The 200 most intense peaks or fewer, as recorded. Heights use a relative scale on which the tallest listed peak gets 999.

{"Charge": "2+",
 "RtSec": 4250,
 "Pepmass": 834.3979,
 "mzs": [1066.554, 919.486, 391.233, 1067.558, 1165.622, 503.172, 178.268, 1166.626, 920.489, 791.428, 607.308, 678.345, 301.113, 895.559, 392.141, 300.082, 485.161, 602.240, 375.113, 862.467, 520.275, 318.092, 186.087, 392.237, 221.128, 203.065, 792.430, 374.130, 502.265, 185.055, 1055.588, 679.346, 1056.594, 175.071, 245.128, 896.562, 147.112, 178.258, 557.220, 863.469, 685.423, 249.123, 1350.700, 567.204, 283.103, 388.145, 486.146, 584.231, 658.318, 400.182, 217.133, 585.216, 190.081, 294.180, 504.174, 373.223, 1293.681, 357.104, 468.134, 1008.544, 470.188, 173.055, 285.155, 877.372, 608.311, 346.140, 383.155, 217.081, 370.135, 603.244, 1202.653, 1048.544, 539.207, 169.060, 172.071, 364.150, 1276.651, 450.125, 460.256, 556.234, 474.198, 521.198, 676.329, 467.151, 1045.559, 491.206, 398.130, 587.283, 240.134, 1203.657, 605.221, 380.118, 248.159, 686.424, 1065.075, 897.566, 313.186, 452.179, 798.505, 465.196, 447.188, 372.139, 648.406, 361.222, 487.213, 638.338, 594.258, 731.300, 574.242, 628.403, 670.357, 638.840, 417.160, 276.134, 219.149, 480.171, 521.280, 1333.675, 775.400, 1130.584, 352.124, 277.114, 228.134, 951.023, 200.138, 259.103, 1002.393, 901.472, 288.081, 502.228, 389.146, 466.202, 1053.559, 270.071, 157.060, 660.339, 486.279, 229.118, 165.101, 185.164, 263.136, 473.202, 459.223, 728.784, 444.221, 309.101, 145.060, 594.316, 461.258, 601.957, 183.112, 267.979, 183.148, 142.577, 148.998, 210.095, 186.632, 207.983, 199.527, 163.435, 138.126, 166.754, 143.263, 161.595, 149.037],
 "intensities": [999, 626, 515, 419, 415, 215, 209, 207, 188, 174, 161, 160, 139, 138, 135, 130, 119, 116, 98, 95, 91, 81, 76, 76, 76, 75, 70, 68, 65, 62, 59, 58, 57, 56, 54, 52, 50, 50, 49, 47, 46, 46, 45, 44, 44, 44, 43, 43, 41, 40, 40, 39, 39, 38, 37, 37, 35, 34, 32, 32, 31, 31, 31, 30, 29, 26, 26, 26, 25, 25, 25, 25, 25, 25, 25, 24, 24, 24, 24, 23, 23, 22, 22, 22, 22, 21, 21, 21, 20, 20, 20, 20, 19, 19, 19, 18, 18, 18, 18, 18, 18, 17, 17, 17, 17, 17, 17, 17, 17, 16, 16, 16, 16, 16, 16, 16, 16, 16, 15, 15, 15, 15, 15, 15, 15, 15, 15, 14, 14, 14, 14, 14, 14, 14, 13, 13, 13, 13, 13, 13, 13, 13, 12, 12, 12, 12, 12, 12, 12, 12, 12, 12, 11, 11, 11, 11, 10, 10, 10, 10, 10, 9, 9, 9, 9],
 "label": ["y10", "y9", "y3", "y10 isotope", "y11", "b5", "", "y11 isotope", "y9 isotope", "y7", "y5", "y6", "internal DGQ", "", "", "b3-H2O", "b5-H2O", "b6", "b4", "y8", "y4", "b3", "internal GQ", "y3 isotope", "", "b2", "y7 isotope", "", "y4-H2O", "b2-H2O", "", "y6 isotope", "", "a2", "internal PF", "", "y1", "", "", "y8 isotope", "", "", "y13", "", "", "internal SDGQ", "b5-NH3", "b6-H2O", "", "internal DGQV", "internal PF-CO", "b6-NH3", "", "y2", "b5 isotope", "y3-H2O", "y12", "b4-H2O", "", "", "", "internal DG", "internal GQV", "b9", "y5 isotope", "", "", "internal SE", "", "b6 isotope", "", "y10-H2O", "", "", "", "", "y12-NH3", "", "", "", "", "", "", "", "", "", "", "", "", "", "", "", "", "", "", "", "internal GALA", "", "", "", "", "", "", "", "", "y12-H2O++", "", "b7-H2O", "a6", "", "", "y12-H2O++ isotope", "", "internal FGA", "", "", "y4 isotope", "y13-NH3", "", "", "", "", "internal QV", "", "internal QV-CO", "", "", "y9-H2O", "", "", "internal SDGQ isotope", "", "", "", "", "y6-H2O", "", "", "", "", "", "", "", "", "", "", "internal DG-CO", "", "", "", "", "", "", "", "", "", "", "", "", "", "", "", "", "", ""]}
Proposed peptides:
- DSDGQVFGALASEPFK 0.99
Calculated mass: 1666.7839 Da; Error: -1.6 ppm; Bonds covered: 14 of 15; From protein: Oxidation resistance protein 1 (OXR1, A0A096NYI7); Order taken from the database: D1-S2

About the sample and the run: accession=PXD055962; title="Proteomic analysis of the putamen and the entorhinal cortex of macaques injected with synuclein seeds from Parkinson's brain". Digestion of the proteins employed trypsin. Fragmentation by HCD; spectra measured on Orbitrap Fusion Lumos.